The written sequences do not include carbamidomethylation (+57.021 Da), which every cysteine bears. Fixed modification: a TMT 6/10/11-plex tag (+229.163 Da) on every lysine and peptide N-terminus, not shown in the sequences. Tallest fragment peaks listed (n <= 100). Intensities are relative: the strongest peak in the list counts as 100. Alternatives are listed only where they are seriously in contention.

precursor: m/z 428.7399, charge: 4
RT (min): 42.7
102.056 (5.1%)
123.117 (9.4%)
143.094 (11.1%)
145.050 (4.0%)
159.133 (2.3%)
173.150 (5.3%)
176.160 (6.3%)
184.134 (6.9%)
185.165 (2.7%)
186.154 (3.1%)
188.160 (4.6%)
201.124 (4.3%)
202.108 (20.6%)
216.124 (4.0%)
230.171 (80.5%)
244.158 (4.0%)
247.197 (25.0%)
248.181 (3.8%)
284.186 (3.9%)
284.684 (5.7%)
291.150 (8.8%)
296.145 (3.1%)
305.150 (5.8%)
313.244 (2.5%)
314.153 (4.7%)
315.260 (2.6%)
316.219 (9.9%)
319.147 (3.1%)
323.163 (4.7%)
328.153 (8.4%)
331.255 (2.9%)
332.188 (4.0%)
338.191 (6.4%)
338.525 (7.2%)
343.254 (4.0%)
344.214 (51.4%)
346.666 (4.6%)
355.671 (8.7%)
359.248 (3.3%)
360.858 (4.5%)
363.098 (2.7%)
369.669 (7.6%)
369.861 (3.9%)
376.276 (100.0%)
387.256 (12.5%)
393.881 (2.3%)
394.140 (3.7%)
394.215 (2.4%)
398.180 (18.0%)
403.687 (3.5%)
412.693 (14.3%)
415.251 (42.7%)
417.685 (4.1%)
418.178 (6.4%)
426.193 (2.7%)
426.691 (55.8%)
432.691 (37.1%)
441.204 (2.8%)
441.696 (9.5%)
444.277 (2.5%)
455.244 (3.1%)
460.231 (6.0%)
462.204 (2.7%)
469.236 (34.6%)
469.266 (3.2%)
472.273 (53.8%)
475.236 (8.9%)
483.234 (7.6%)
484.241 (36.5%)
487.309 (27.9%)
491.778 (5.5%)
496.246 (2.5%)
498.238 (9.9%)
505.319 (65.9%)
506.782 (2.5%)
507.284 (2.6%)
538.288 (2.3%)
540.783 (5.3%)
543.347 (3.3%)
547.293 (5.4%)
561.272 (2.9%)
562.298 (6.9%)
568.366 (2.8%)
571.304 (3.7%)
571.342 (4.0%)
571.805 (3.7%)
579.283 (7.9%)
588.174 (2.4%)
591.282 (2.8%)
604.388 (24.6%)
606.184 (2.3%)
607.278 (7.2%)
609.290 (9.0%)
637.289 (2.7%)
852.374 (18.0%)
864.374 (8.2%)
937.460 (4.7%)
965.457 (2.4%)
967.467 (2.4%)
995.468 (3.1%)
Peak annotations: 376.276 [y1 +K] | 505.319 [y2 +E] | 604.388 [y3 +V] | 571.304 [y8++] | 344.214 [b1 +N] | 415.251 [b2 +A] | 472.273 [b3 +G] | 571.342 [b4 +V] | 995.468 [b8] | 359.248 [y1-NH3] | 487.309 [y2-H2O] | 244.158 [y2-H2O++] | 562.298 [y8-H2O++] | 455.244 [b3-NH3] | 864.374 [b7-H2O] | 316.219 [a1] | 387.256 [a2] | 444.277 [a3] | 543.347 [a4] | 102.056 [immonium E] | 230.171 [cleaved tag] | 571.805 [y8++ iso1]
ID: NAGVEGSLIVEK and a calcium ion in place of two protons (+37.947 Da), position not fixed by the fragments - good
Organism: Mus musculus

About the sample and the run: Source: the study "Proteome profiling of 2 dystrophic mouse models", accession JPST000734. Sample source (organism): Mus musculus. Conditions of this sample: strain: C57BL/6 background; material: tibialis anterior muscle; health: mixed: healthy and Duchenne muscular dystrophy models; time: 80 weeks of age; multiplexed genotypes: wild type, mdx, mdx52 (3 mice each); fraction: IEF fraction 54. The digest was prepared with trypsin. Note that the data were acquired on Q Exactive with HCD fragmentation.